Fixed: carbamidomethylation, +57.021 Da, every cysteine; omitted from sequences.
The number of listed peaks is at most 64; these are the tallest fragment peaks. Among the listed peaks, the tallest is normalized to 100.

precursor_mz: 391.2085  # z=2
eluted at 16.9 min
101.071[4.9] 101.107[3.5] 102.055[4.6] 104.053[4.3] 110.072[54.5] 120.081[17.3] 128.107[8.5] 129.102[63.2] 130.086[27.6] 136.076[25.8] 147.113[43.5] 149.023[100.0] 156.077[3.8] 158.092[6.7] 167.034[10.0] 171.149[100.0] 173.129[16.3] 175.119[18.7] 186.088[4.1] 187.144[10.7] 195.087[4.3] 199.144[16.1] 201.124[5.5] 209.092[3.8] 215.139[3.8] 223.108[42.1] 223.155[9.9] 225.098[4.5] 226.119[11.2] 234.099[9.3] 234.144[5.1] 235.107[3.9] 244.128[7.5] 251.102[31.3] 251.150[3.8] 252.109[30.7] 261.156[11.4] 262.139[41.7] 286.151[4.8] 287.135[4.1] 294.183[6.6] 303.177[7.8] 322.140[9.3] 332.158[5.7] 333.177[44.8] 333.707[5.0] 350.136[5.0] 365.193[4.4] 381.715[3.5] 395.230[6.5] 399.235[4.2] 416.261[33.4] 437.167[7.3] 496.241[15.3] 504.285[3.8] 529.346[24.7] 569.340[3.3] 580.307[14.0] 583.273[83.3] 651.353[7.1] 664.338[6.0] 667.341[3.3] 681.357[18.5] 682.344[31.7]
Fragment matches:
mz,ion
147.11,y(1)
262.14,y(2)
333.18,y(3)
496.24,y(4)
583.27,y(5)
682.34,y(6)
199.14,b(2)
129.10,y(1)-18
130.09,y(1)-17
244.13,y(2)-18
171.15,a(2)
322.14,int(SYA)
350.14,int(YAD)
437.17,int(SYAD)
101.11,Imm-K
136.08,Imm-Y
Leading candidate: VVSYADK
Confidence: 99%
Other candidates: n/a
Mods: none
Formula: C35H56N8O12
Calculated monoisotopic mass: 780.4018 Da
Mass error: +0.9 ppm

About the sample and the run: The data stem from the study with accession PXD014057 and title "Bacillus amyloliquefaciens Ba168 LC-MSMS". The sample was taken from Bacillus amyloliquefaciens. Shotgun proteomic profiling of the secreted proteins of the biocontrol strain Bacillus amyloliquefaciens Ba168 to identify antimicrobial proteins active against apple blue mold (Penicillium expansum). A single culture supernatant protein sample was analysed; no comparative groups. Sample conditions: strain: Ba168 (CGMCC 6462); material: culture supernatant proteins; medium: inorganic nitrogen medium (glucose, ammonium sulfate); time: 72 h; extract: ammonium sulfate precipitate, tryptic digest. enzyme=trypsin. Tandem mass spectra were obtained on Q Exactive.